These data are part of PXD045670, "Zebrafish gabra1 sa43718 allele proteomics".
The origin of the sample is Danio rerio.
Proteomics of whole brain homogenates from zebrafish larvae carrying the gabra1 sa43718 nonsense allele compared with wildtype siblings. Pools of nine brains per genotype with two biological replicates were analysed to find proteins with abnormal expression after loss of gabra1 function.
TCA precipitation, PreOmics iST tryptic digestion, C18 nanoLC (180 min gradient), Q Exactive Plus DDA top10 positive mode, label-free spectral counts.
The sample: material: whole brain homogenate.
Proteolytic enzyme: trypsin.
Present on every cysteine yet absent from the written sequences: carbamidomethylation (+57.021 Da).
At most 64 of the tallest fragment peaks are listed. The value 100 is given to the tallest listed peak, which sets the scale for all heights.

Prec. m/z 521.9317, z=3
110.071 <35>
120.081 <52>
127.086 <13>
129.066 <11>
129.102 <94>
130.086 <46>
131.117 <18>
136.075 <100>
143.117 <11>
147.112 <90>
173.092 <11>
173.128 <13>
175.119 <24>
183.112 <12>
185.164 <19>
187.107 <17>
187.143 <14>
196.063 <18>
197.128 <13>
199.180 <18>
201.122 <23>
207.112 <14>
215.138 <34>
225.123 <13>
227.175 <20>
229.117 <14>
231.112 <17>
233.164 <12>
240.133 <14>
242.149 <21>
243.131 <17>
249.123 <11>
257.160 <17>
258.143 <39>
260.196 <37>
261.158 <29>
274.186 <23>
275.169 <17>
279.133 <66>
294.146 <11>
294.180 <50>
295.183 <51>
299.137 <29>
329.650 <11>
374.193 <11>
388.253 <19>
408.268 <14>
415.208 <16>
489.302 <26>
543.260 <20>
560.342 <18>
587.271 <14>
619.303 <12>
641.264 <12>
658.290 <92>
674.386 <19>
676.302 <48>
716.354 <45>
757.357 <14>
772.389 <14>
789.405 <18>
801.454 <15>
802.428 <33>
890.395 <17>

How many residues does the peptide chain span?
13 amino acid residues.

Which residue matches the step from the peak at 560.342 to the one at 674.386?
Spacing 114.044 -> asparagine (N), residue mass 114.043.

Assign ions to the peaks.
147.11 [y1 +K]; 275.17 [y2 +Q]; 388.25 [y3 +L]; 489.30 [y4 +T]; 560.34 [y5 +A]; 674.39 [y6 +N]; 789.41 [y7 +D]; 676.30 [b5]; 890.40 [b7 +VD]; 129.10 [y1-H2O]; 130.09 [y1-NH3]; 257.16 [y2-H2O]; 258.14 [y2-NH3]; 772.39 [y7-NH3]; 415.21 [b3-H2O]; 543.26 [b4-H2O]; 658.29 [b5-H2O]; 329.65 [b5-H2O^2]; 757.36 [b6-H2O]; 249.12 [a2]; 120.08 [Imm-F]

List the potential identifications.
EFRQDVDNATLQK
How sure: 0.99

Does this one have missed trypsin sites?
1; cleavage was missed after R3.

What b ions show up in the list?
b5 and b7.